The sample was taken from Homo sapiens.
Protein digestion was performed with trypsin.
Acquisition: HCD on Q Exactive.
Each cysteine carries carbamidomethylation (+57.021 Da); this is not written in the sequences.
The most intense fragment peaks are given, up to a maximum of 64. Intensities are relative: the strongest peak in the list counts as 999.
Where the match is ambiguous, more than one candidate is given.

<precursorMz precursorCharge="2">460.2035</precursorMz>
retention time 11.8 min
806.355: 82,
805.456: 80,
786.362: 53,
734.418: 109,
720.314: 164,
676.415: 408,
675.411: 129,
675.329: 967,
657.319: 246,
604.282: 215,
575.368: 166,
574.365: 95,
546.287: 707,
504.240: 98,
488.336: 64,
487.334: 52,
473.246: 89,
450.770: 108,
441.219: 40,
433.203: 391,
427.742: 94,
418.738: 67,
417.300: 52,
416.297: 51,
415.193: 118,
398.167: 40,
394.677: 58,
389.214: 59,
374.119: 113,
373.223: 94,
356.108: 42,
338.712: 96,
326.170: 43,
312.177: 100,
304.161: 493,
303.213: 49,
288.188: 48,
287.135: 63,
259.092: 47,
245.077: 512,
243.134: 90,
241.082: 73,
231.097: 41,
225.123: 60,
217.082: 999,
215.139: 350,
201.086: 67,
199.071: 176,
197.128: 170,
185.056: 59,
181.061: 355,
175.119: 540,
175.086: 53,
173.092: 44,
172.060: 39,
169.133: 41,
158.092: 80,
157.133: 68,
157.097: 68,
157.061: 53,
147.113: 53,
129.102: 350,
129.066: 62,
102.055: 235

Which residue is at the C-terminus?
Arginine, symbol R.

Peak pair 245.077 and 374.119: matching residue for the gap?
The residue mass of glutamate (E) is 129.043, which matches the gap of 129.042.

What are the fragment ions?
y1 = 175.119 | y2 = 304.161 | y3 = 433.203 | y4 = 546.287 | y5 = 675.329 | b2 = 245.077 | b3 = 374.119 | y1-NH3 = 158.092 | y2-NH3 = 287.135 | y3-H2O = 415.193 | y5-H2O = 657.319 | y6-H2O = 786.362 | b3-H2O = 356.108 | a2 = 217.082 | internal-EE-CO = 231.097 | internal-EE-H2O = 241.082 | internal-EE = 259.092 | immonium E = 102.055

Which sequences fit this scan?
DEELEER
Probability: 98%
Other candidates: none
Probably co-isolated: EITSAIKR (2+, m/z 459.27): b2 = 243.134 | y2 = 303.213 | y3 = 416.297 | y4 = 487.334 | y5 = 574.365 | y6 = 675.411